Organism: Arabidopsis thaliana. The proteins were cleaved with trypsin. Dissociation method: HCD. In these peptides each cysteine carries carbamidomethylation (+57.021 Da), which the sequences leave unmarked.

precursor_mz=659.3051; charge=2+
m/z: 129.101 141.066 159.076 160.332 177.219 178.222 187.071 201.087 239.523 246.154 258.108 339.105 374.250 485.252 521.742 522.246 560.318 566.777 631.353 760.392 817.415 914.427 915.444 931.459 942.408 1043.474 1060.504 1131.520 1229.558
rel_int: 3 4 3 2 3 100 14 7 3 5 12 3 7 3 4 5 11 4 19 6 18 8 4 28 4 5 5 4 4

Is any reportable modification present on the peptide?
No, nothing to report.

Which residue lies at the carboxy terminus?
K = lysine.

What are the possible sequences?
1. ADAENGEAGEARK [almost certain, 99%]

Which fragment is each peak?
129.10 is y1-H2O, 159.08 is a2, 187.07 is b2, 201.09 is int(AE), 258.11 is b3, 374.25 is y3, 521.74 is y10-H2O²⁺, 522.25 is y10-NH3²⁺, 560.32 is y5, 631.35 is y6, 760.39 is y7, 817.42 is y8, 914.43 is y9-NH3, 931.46 is y9, 1043.47 is y10-NH3, 1060.50 is y10

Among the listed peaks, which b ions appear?
b2 and b3.

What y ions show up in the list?
y3, y5, y6, y7, y8, y9 and y10.

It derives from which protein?
H/ACA ribonucleoprotein complex subunit 4 (CBF5, Q9LD90), residues 429 to 441 (shared; other genes: 2).

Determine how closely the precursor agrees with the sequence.
Since the calculated m/z is 659.3051, the error works out to 0.0 ppm.